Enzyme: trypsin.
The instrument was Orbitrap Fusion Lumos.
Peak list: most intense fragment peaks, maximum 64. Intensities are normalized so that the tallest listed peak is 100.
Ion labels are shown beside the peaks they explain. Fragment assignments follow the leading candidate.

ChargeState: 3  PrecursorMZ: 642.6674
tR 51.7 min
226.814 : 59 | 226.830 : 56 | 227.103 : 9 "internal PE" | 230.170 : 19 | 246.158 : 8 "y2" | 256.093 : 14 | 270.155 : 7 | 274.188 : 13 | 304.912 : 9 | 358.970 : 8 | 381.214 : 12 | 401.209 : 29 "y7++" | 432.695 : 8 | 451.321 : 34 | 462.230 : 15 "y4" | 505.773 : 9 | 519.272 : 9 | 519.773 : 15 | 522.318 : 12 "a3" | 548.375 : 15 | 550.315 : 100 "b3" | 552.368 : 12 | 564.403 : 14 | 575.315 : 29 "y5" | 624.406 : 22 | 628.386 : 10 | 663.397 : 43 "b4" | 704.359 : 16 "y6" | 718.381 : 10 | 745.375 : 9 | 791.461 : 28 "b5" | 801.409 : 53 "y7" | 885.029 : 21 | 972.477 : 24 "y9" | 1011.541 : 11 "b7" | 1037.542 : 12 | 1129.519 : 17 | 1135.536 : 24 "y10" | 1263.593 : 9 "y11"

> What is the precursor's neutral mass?
1924.980 Da = 3 × (m/z − 1.00728).

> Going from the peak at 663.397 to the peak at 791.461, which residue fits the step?
The distance between the peaks is 128.064, which fits the residue mass of glutamine (Q), 128.059.

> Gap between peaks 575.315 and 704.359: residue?
Subtraction gives 129.044, which matches the residue mass of glutamate (E) (129.043).

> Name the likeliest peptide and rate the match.
(+304.21)-SSAIQYGNPEISEAR
How sure: 99%

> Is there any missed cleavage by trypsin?
Zero missed sites.

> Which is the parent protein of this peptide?
UDP-N-acetylmuramate--L-alanine ligase (murC, P61676), residues 71 to 85.

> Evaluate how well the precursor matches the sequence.
Computed m/z 642.6678, giving -0.6 ppm error.

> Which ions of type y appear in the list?
y2, y4, y5, y6, y7, y9, y10 and y11.